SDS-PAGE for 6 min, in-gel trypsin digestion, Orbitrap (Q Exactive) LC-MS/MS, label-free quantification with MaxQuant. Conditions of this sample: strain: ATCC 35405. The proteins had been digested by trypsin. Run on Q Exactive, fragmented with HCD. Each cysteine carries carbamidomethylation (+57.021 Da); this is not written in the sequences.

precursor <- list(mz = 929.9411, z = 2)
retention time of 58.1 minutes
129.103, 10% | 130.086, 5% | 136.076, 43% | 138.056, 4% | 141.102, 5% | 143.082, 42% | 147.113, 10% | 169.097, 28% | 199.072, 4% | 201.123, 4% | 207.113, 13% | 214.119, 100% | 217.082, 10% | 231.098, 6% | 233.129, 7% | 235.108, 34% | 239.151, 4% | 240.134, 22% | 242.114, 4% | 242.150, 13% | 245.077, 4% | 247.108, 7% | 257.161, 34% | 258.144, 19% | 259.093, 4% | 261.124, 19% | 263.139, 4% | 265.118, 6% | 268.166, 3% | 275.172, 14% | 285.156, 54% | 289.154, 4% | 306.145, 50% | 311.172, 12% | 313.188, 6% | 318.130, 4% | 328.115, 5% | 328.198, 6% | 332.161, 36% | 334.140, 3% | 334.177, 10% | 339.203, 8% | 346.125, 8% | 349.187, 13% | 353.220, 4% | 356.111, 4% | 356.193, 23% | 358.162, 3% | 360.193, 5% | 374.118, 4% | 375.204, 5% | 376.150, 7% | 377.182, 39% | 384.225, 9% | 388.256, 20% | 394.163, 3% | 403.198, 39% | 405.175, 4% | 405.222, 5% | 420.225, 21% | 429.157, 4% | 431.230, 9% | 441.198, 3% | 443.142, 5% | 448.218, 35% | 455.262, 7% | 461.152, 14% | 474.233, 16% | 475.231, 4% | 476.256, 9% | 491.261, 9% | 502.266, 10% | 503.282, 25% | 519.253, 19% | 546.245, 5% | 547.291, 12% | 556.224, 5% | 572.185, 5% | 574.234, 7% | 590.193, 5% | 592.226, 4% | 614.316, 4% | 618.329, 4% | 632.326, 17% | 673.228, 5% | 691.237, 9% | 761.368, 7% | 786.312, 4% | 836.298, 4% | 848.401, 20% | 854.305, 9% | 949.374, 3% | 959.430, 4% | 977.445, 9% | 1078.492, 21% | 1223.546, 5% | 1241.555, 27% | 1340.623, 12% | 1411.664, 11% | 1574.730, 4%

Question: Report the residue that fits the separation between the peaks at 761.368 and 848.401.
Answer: The two peaks differ by 87.033; this matches serine (S), residue mass 87.032.

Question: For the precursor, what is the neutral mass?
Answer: Evaluating 2 × (m/z − 1.00728) gives 1857.868 Da.

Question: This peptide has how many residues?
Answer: 17 amino acid residues.

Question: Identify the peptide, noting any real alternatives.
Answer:
  AAAAYAVYTESEEDLQK (confident)

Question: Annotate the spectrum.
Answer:
129.10: y1-H2O
130.09: y1-NH3
136.08: imm(Y)
143.08: b2
147.11: y1
199.07: int(ES-H2O)
207.11: int(AY-CO)
214.12: b3
217.08: int(ES)
231.10: int(TE)
235.11: int(AY)
242.15: int(LQ)
245.08: int(ED)
247.11: int(YT-H2O)
257.16: y2-H2O
258.14: y2-NH3
259.09: int(EE)
263.14: int(VY)
265.12: int(YT)
275.17: y2
285.16: b4
306.15: int(AAY)
318.13: int(TES)
328.12: int(ESE-H2O)
334.18: int(YAV)
346.13: int(ESE)
356.11: int(EED-H2O)
358.16: int(EDL)
374.12: int(EED)
376.15: int(YTE-H2O)
377.18: int(AAAY)
388.26: y3
394.16: int(YTE)
420.23: a5
448.22: b5
461.15: int(SEED)
491.26: a6
503.28: y4
519.25: b6
614.32: y5-H2O
618.33: b7
632.33: y5
761.37: y6
848.40: y7
959.43: y8-H2O
977.45: y8
1078.49: y9
1223.55: y10-H2O
1241.56: y10
1340.62: y11
1411.66: y12
1574.73: y13

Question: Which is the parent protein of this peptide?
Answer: Uncharacterized protein (TDE_1051, Q73NV1), residues 43 to 59.

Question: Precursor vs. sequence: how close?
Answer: The error is +2.4 ppm relative to the theoretical m/z of 929.9389.